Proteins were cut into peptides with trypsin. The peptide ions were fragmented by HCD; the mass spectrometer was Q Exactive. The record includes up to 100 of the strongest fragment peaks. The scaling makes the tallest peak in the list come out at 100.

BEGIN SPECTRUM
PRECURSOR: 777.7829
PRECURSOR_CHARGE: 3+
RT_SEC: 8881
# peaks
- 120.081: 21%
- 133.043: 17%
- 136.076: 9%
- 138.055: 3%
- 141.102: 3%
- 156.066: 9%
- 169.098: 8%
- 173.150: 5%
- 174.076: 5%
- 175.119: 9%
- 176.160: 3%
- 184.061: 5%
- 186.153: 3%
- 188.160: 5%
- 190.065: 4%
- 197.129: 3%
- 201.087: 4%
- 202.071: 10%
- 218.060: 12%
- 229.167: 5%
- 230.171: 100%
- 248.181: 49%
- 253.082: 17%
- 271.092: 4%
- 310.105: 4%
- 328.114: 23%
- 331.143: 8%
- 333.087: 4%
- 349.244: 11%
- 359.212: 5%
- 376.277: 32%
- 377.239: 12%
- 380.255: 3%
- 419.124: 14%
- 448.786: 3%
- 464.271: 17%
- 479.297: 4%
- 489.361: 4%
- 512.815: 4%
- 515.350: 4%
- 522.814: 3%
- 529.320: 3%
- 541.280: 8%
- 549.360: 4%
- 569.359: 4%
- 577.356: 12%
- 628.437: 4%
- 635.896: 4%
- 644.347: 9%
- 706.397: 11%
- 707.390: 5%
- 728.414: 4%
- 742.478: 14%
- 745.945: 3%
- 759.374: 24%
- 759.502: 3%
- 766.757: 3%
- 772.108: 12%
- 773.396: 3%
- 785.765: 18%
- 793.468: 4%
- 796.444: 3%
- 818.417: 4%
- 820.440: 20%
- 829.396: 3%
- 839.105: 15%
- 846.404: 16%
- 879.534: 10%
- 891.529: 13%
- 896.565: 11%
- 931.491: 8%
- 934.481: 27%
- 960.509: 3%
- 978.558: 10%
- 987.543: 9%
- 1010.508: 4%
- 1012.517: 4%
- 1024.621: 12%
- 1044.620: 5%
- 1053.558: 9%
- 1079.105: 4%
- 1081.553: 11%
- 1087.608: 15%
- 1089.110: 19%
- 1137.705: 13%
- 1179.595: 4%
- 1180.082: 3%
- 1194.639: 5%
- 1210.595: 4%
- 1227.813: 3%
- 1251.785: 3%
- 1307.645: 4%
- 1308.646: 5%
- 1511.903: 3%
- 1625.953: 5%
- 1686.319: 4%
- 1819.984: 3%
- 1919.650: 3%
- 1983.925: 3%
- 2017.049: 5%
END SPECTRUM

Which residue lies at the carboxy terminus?
Lysine, symbol K.

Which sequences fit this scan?
[+229.1629]-FSLENNFLLQHNIRK[+229.1629] (prob. 0.99)

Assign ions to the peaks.
120.081 = Imm-F | 230.171 = whole tag | 349.244 = a_1 | 376.277 = y_1 | 377.239 = b_1 | 380.255 = y_4^2 | 448.786 = y_5^2 | 464.271 = b_2 | 512.815 = y_6^2 | 515.350 = y_2-NH3 | 549.360 = a_3 | 569.359 = y_7^2 | 577.356 = b_3 | 628.437 = y_3-NH3 | 706.397 = b_4 | 742.478 = y_4-NH3 | 759.502 = y_4 | 772.108 = p-NH3^3 | 820.440 = b_5 | 879.534 = y_5-NH3 | 896.565 = y_5 | 934.481 = b_6 | 1024.621 = y_6 | 1053.558 = a_7 | 1081.553 = b_7 | 1137.705 = y_7 | 1194.639 = b_8 | 1511.903 = y_10 | 1625.953 = y_11